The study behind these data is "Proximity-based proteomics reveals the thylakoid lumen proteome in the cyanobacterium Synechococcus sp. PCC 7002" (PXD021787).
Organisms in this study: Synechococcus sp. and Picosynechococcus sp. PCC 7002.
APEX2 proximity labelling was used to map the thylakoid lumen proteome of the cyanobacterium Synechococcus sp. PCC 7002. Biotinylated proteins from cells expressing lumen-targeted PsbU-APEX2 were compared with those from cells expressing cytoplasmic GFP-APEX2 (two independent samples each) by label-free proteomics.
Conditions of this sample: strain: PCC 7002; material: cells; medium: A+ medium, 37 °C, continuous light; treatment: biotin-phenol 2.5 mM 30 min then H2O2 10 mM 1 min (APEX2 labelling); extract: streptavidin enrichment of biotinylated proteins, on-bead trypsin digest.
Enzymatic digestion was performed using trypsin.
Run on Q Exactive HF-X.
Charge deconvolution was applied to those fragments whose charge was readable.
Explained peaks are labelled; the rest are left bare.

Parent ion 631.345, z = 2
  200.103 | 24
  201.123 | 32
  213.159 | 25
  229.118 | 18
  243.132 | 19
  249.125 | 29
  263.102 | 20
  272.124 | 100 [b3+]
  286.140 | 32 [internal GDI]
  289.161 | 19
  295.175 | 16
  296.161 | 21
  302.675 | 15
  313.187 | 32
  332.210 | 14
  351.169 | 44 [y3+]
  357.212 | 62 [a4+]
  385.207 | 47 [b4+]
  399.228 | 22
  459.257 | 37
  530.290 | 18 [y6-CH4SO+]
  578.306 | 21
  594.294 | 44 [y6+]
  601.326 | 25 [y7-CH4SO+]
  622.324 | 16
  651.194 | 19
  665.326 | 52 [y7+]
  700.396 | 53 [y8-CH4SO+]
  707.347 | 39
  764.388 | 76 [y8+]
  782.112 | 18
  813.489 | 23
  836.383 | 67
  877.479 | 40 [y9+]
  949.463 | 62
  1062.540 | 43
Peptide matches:
#1 VGDIIVAGSVM(+15.99)GK (99%)
Formula: C54H96N14O18S; Theoretical neutral mass: 1260.6748 Da; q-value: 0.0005; Precursor neutral mass: 1260.675 Da; Order taken from the database: V1-D3, G8-V10, M11-K13